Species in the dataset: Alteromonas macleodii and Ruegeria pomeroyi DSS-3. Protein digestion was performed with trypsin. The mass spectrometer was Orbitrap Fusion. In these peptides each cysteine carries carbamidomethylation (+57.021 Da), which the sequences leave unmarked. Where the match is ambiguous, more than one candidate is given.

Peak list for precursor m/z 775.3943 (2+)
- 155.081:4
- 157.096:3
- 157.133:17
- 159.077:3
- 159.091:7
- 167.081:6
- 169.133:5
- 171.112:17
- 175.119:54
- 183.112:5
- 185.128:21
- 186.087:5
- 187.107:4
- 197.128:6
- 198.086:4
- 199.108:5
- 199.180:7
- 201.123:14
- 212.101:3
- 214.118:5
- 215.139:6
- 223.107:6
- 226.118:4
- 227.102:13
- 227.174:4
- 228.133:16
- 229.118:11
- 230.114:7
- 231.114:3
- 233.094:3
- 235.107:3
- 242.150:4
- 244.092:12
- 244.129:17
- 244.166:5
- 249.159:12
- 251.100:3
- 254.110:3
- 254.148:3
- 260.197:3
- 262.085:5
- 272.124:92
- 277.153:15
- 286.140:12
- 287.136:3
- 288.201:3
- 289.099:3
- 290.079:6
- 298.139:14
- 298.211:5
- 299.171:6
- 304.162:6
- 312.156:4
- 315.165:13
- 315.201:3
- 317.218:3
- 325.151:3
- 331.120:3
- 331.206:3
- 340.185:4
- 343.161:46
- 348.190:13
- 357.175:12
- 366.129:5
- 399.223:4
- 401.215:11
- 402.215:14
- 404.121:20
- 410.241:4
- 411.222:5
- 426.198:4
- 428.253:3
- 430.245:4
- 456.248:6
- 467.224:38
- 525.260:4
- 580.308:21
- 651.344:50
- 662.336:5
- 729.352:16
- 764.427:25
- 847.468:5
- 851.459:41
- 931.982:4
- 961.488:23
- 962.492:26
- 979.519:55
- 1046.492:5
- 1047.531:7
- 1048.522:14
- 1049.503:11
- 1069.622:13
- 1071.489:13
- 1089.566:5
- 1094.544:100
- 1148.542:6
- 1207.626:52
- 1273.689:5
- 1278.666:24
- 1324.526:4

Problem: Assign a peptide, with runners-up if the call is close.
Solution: GDVALDQSIALYER (99%)

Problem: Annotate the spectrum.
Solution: 157.133 [int(AL-CO)], 171.112 [int(VA)], 175.119 [y1+], 183.112 [int(SI-H2O)], 185.128 [int(AL)], 201.123 [int(SI)], 229.118 [int(LD)], 244.092 [int(DQ)], 244.129 [a3+], 249.159 [int(LY-CO)], 254.110 [b3-H2O+], 272.124 [b3+], 277.153 [int(LY)], 286.140 [int(DVA)], 287.136 [y2-NH3+], 298.211 [int(IAL)], 304.162 [y2+], 315.165 [a4+], 325.151 [b4-H2O+], 343.161 [b4+], 348.190 [int(ALY)], 357.175 [int(LDQ)], 399.223 [int(DVAL)], 456.248 [b5+], 467.224 [y3+], 580.308 [y4+], 651.344 [y5+], 764.427 [y6+], 851.459 [y7+], 962.492 [y8-NH3+], 979.519 [y8+], 1094.544 [y9+], 1207.626 [y10+], 1278.666 [y11+]

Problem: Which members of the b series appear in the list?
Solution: b3, b4 and b5.

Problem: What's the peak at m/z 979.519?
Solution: The ion y8+ gives the peak at m/z 979.519; it corresponds to the last 8 residues (QSIALYER), charge 1+.

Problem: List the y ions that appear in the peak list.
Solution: y1, y2, y3, y4, y5, y6, y7, y8, y9, y10 and y11.